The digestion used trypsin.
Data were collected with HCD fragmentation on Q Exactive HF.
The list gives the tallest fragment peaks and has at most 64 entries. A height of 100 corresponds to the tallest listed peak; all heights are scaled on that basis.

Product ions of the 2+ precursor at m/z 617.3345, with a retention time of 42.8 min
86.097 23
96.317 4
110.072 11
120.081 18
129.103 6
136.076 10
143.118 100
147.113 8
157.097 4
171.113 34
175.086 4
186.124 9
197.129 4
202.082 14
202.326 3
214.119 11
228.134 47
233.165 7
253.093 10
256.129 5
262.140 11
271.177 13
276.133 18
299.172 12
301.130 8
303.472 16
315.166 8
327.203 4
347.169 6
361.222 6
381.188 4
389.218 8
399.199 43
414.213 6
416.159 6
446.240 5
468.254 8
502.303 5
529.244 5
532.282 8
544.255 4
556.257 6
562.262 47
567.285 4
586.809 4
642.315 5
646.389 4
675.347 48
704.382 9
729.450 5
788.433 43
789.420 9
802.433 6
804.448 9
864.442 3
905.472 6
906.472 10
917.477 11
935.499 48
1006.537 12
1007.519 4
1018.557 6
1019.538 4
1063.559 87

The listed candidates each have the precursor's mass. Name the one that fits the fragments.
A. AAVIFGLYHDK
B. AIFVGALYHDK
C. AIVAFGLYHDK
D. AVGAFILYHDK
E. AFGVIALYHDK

(D)
Matched b and y ions: 6 for A, 5 for B, 6 for C, 15 for D and 6 for E.

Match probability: 99%
Assigned peaks: 86.097 [imm. L/I], 110.072 [imm. H], 120.081 [imm. F], 129.103 [y1-H2O], 136.076 [imm. Y], 143.118 [a2], 147.113 [y1], 157.097 [int. VG], 171.113 [b2], 228.134 [b3], 253.093 [int. HD], 262.140 [y2], 271.177 [a4], 276.133 [int. GAF], 299.172 [b4], 301.130 [int. YH], 381.188 [y3-H2O], 389.218 [int. GAFI], 399.199 [y3], 414.213 [int. LYH], 416.159 [int. YHD], 446.240 [b5], 468.254 [y7++], 529.244 [int. LYHD], 532.282 [y9++], 544.255 [y4-H2O], 562.262 [y4], 675.347 [y5], 788.433 [y6], 935.499 [y7], 1006.537 [y8], 1063.559 [y9]